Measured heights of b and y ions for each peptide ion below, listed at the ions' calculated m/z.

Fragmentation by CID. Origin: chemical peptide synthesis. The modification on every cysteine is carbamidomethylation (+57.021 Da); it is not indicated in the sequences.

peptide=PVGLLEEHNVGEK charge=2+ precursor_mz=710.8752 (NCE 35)
254.150:173 (b3);276.155:17 (y2);333.177:160 (y3)
342.177:17 (y6 2+);367.234:181 (b4);432.245:98 (y4)
438.235:7 (b8 2+);471.220:15 (y8 2+);480.318:164 (b5)
495.256:29 (b9 2+);527.762:84 (y9 2+);544.790:63 (b10 2+)
546.288:249 (y5);573.301:28 (b11 2+);584.304:65 (y10 2+)
609.361:160 (b6);612.815:999 (y11 2+);637.822:82 (b12 2+)
662.349:278 (y12 2+);683.347:310 (y6);738.403:105 (b7)
812.390:325 (y7);875.462:175 (b8);941.432:645 (y8)
989.505:101 (b9);1054.516:638 (y9);1088.573:296 (b10)
1145.595:68 (b11);1167.600:59 (y10);1224.622:312 (y11)
1274.638:183 (b12);1323.690:16 (y12)

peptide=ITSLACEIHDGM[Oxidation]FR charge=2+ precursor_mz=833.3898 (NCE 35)
302.171:26 (b3);322.187:47 (y2);415.255:25 (b4)
446.211:18 (y7 2+);469.223:31 (y3);486.292:91 (b5)
510.732:8 (y8 2+);513.258:15 (b9 2+);526.244:568 (y4)
570.771:15 (b10 2+);590.747:182 (y9 2+);599.282:28 (b11 2+)
626.266:232 (y10 2+);641.271:455 (y5);646.323:44 (b6)
682.808:295 (y11 2+);726.324:729 (y12 2+);746.334:20 (b13 2+)
775.365:191 (b7);776.848:367 (y13 2+);778.330:999 (y6)
888.450:143 (b8);891.414:415 (y7);1020.457:374 (y8)
1025.508:413 (b9);1140.535:585 (b10);1180.487:599 (y9)
1197.557:63 (b11);1251.525:404 (y10);1344.592:57 (b12)
1364.609:45 (y11);1451.641:62 (y12);1491.661:114 (b13)
1552.688:7 (y13)

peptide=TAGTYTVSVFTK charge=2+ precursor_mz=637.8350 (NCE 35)
173.092:1 (b2);230.114:58 (b3);248.160:65 (y2)
331.161:184 (b4);340.703:6 (y6 2+);391.226:1 (y7 2+)
395.229:284 (y3);472.758:30 (y8 2+);494.225:335 (b5)
494.297:335 (y4);523.282:20 (y9 2+);581.329:579 (y5)
587.311:21 (y11 2+);595.272:74 (b6);680.398:399 (y6)
694.341:96 (b7);781.373:885 (b8);781.445:885 (y7)
880.441:38 (b9);944.509:920 (y8);1027.510:37 (b10)
1045.556:143 (y9);1102.578:999 (y10);1128.557:24 (b11)
1173.615:14 (y11)

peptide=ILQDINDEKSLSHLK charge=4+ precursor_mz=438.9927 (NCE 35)
133.090:1 (y3 3+);147.113:3 (y1);199.132:218 (y3 2+)
227.175:160 (b2);228.806:9 (y6 3+);260.197:5 (y2)
299.190:3 (y5 2+);314.519:23 (y8 3+);342.706:12 (y6 2+)
352.861:6 (y9 3+);355.234:30 (b3);390.875:30 (y10 3+)
397.256:6 (y3);406.753:18 (y7 2+);428.570:62 (y11 3+)
466.912:155 (y12 3+);470.261:35 (b4);471.274:95 (y8 2+)
484.288:20 (y4);498.591:21 (b13 3+);509.598:999 (y13 3+)
528.788:49 (y9 2+);536.286:10 (b14 3+);547.293:347 (y14 3+)
578.796:8 (b10 2+);583.345:8 (b5);585.809:216 (y10 2+)
597.372:4 (y5);635.338:3 (b11 2+);642.351:21 (y11 2+)
684.404:12 (y6);697.388:3 (b6);699.865:103 (y12 2+)
747.383:5 (b13 2+);763.894:13 (y13 2+);812.415:8 (b7)
812.499:8 (y7);941.457:1 (b8);941.541:1 (y8)
1056.568:1 (y9)

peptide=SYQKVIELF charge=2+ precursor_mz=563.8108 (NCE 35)
166.086:173 (y1);251.103:144 (b2);254.132:1 (b4 2+)
279.170:307 (y2);360.208:4 (b6 2+);374.734:1 (y6 2+)
379.161:70 (b3);408.213:411 (y3);424.729:112 (b7 2+)
438.763:110 (y7 2+);481.271:790 (b8 2+);507.256:70 (b4)
520.295:19 (y8 2+);521.297:152 (y4);606.325:192 (b5)
620.365:60 (y5);719.409:999 (b6);748.460:173 (y6)
848.451:674 (b7);876.519:388 (y7);961.535:755 (b8)

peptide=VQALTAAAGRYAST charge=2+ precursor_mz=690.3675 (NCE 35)
207.098:37 (y2);228.134:51 (b2);278.135:12 (y3)
299.171:76 (b3);363.182:4 (y7 2+);412.255:62 (b4)
434.220:4 (y9 2+);441.198:84 (y4);470.272:78 (b10 2+)
513.303:59 (b5);541.285:16 (y11 2+);551.804:226 (b11 2+)
584.340:108 (b6);587.322:393 (b12 2+);597.299:86 (y5)
630.838:999 (b13 2+);654.321:440 (y6);655.377:232 (b7)
725.358:258 (y7);726.414:260 (b8);783.436:48 (b9)
796.395:269 (y8);867.432:155 (y9);939.537:317 (b10)
968.480:164 (y10);1081.564:52 (y11);1102.600:148 (b11)
1152.601:128 (y12);1173.637:492 (b12);1260.670:8 (b13)

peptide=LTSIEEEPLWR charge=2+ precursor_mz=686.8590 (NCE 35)
215.139:37 (b2);302.171:26 (b3);361.198:100 (y2)
415.214:53 (y6 2+);415.255:53 (b4);474.282:147 (y3)
479.735:51 (y7 2+);536.277:21 (y8 2+);544.298:105 (b5)
571.335:999 (y4);579.793:181 (y9 2+);630.317:81 (y10 2+)
673.340:111 (b6);700.378:425 (y5);802.383:203 (b7)
829.420:565 (y6);899.436:26 (b8);958.463:769 (y7)
1012.520:45 (b9);1071.547:127 (y8);1158.579:348 (y9)
1198.599:120 (b10);1259.627:16 (y10)